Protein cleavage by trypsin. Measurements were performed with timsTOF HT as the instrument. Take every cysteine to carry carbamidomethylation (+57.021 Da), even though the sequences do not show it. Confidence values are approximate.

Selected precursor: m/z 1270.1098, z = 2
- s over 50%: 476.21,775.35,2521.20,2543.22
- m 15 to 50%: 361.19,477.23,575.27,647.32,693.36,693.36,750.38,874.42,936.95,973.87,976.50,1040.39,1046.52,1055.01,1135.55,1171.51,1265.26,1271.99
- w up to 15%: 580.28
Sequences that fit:
* FVADFIGQCNLLDATVEAVDGER (highly likely, 90%)
Molecular formula: C110H171N29O38S | Explained intensity: 42% | Bonds covered: 9 of 22
Labelled peaks: 361.19 y(3) | 476.21 y(4) | 575.27 y(5) | 580.28 b(5) | 693.36 b(6) | 750.38 b(7) | 775.35 y(7) | 874.42 y(8) | 1046.52 y(10)